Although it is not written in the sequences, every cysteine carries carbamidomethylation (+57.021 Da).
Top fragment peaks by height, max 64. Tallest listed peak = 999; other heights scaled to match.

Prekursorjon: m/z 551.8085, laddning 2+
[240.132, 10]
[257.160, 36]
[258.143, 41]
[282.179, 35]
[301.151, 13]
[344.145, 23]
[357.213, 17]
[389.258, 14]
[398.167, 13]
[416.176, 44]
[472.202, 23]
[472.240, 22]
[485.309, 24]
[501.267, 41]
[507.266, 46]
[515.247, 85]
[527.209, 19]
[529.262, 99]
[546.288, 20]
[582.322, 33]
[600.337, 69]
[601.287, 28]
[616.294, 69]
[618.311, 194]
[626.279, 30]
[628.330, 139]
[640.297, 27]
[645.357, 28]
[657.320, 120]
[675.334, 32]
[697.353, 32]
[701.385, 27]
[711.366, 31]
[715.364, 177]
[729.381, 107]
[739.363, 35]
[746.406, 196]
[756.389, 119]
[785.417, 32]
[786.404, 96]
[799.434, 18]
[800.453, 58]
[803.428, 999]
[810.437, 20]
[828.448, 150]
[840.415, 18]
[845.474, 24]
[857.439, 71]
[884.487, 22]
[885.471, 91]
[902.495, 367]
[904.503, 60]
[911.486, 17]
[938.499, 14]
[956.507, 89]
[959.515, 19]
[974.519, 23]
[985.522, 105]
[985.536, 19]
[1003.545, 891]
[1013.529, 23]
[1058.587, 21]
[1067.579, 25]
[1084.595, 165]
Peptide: VTVGKDDIQK
Confidence: 99%
PTMs: none; Elemental formula: C47H83N13O17; Calculated monoisotopic mass: 1101.6030 Da; Intensity explained: 71%; Backbone bonds with an ion: 9 of 9; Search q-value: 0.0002; Source protein: Myosin-11 (MYH11, P35749); Taxon: Homo sapiens; Neutral mass: 1101.602 Da; Order not fixed by the main ion series: none
What each peak is: 618.311: y5, 746.406: y6 +K, 803.428: y7 +G, 902.495: y8 +V, 1003.545: y9 +T, 357.213: b4, 485.309: b5 +K, 600.337: b6 +D, 715.364: b7 +D, 828.448: b8 +I, 956.507: b9 +Q, 257.160: y2-H2O, 258.143: y2-NH3, 601.287: y5-NH3, 729.381: y6-NH3, 785.417: y7-H2O, 786.404: y7-NH3, 884.487: y8-H2O, 885.471: y8-NH3, 985.536: y9-H2O, 282.179: b3-H2O, 582.322: b6-H2O, 697.353: b7-H2O, 810.437: b8-H2O, 938.499: b9-H2O, 800.453: a8, 301.151: int(GKD), 344.145: int(DDI), 416.176: int(GKDD), 472.202: int(DDIQ), 472.240: int(KDDI)

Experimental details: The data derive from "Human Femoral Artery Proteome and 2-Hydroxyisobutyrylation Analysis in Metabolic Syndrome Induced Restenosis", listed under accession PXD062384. Sample source (organism): Homo sapiens. Enzyme: trypsin. The experiment used timsTOF Pro as its mass spectrometer. Fragment peaks have been charge-reduced to 1+ wherever their charge could be determined.